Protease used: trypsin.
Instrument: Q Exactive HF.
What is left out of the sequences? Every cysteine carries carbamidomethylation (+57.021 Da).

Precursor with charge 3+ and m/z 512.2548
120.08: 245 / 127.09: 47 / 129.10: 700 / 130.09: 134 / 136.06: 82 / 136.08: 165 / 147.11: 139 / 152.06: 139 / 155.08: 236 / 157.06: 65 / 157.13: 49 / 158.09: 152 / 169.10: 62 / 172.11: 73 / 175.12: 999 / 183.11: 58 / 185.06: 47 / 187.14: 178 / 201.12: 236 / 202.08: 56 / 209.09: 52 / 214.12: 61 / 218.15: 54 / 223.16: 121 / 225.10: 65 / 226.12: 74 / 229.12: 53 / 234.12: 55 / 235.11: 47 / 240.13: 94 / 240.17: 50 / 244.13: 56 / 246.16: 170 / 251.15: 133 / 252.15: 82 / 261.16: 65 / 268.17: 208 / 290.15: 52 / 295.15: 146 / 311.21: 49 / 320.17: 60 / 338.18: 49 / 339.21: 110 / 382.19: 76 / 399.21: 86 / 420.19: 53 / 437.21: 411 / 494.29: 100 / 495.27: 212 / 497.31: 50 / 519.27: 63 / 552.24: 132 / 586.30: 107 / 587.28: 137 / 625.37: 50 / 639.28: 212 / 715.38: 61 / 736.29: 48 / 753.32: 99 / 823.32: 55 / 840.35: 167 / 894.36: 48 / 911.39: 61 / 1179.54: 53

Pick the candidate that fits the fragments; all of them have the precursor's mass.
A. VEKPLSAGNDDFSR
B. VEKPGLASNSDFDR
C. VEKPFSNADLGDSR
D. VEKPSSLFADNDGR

It is B, VEKPGLASNSDFDR.

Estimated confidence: very strong
Assigned peaks:
- 120.08: Imm-F
- 158.09: y1-NH3
- 175.12: y1
- 201.12: a2
- 229.12: b2
- 268.17: internal PGL
- 290.15: y2
- 339.21: b3-H2O
- 420.19: y3-NH3
- 437.21: y3
- 552.24: y4
- 639.28: y5
- 736.29: y6-NH3
- 753.32: y6
- 823.32: y7-NH3
- 840.35: y7
- 894.36: y8-NH3
- 911.39: y8